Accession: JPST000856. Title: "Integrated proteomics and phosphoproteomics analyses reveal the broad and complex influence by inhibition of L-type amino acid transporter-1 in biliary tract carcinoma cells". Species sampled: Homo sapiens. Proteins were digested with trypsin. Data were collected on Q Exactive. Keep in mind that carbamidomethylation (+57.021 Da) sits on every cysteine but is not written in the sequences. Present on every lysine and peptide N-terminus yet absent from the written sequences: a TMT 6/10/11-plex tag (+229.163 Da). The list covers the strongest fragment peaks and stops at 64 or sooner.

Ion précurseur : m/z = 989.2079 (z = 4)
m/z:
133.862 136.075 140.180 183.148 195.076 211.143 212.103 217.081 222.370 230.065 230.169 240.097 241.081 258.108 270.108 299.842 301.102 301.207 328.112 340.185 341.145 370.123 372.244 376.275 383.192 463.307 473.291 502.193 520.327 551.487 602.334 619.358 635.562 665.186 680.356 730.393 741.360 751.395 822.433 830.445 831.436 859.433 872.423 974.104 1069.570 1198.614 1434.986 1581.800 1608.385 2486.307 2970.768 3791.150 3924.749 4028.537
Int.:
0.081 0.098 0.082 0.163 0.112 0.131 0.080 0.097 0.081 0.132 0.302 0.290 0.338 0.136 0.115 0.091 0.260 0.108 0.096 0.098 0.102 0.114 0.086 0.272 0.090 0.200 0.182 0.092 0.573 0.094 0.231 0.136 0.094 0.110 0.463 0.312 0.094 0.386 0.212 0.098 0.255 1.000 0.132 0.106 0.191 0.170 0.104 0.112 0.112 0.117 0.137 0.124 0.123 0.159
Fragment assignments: y1+ +K 376.275, y2+ +S 463.307, y3+ +G 520.327, y4+ +C 680.356, y5+ +A 751.395, y6+ +A 822.433, b1+ +A 301.207, b2+ +A 372.244, b3+ +T 473.291, b4+ +E 602.334, b5+ +Q 730.393, b6+ +E 859.433, b8+ +PL 1069.570, b9+ +E 1198.614, a6+ 831.436, int. PL-CO 183.148, int. PL 211.143, int. ES 217.081, int. EQ-H2O 240.097, int. EQ 258.108, int. EPL 340.185, whole tag 230.169
Candidate sequences: {"AATEQEPLEGTEQTLDAEEEQEESEEAACGSK": "very likely, 90%"}
Formula: C155[13C]8H259N39[15N]2O70S; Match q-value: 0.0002; Source protein: Activator of basal transcription 1 (ABT1, Q9ULW3); Position in protein: 9-40; Taxon: Homo sapiens; Precursor neutral mass: 3952.802 Da; Order not fixed by the main ion series: P7-L8, G10-E26